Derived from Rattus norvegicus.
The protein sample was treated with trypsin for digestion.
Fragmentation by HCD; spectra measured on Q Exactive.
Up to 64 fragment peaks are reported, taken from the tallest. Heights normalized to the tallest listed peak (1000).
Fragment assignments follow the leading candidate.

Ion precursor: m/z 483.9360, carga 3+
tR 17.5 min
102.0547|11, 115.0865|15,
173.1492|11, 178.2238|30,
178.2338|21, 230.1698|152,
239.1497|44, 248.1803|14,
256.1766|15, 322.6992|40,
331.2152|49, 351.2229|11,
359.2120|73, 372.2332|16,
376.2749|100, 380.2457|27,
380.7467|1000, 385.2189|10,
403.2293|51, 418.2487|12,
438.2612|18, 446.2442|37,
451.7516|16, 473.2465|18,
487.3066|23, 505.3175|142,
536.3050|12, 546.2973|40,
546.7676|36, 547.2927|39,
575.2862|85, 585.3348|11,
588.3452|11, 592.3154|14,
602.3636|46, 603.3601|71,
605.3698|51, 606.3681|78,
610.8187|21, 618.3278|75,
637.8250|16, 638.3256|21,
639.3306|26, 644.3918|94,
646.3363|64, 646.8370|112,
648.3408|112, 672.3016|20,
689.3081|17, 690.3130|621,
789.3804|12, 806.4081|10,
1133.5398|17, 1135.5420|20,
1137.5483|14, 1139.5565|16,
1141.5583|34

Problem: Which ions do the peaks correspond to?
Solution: [(376.2749, "y1 +K(+229.16)"), (505.3175, "y2 +E"), (331.2152, "y3^2+ +R"), (380.7467, "y4^2+ +V"), (438.2612, "y5^2+ +D"), (546.2973, "y7^2+ +SE"), (359.2120, "b1 +(+229.16)-E"), (446.2442, "b2 +S"), (575.2862, "b3 +E"), (690.3130, "b4 +D"), (789.3804, "b5 +V"), (473.2465, "b6^2+ +R"), (487.3066, "y2-H2O"), (644.3918, "y3-NH3"), (322.6992, "y3-NH3^2+"), (372.2332, "y4-NH3^2+"), (672.3016, "b4-H2O"), (418.2487, "a2"), (547.2927, "a3"), (256.1766, "internal VR"), (385.2189, "internal VRE"), (102.0547, "imm E"), (230.1698, "tag ion")]

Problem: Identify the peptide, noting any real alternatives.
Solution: (+229.16)-ESEDVREK(+229.16)
How sure: high, 99%

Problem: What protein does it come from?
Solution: A-kinase anchor protein 12 (Akap12, Q5QD51), residues 93 to 100.

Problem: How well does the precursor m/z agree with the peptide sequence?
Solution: The calculated m/z is 483.9365, so the error is -1.0 ppm.

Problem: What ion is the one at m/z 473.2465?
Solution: The m/z 473.2465 peak is b6^2+, meaning the first 6 residues (ESEDVR), charge 2+.

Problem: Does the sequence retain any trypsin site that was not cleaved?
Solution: 1 skipped, after R6.